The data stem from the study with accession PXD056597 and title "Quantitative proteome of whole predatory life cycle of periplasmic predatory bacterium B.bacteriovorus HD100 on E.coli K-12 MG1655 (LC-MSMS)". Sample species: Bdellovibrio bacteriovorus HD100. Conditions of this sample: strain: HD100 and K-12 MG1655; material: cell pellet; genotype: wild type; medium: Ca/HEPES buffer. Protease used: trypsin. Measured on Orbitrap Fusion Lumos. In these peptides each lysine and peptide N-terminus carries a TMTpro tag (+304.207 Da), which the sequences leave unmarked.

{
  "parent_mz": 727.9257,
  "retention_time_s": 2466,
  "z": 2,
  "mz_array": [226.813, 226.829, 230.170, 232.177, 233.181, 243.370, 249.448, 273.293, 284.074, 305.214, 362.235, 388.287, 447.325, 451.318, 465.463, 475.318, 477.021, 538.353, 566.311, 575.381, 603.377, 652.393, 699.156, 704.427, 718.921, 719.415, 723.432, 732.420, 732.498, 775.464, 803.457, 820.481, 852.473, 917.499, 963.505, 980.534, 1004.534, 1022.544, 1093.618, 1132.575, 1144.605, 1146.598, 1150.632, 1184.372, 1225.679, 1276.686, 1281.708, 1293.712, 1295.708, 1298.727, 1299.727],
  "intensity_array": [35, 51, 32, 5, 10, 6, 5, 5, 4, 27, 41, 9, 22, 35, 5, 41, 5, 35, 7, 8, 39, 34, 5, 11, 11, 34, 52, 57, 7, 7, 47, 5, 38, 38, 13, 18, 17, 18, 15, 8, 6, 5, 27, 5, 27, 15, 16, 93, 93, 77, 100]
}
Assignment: GLQEANSK
Confidence: 99%
Mods: only the fixed ones | Calculated mass: 1453.8386 Da | Precursor error: -1.2 ppm | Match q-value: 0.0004 | Observed mass: 1453.837 Da
Identified fragments: 305.214 tag ion, 362.235 b1+, 447.325 a2+, 451.318 y1+, 475.318 b2+, 538.353 y2+, 575.381 a3+, 603.377 b3+, 652.393 y3+, 704.427 a4+, 718.921 parent-H2O++, 719.415 parent-NH3++, 723.432 y4+, 732.420 b4+, 775.464 a5+, 803.457 b5+, 852.473 y5+, 917.499 b6+, 963.505 y6-NH3+, 980.534 y6+, 1004.534 b7+, 1093.618 y7+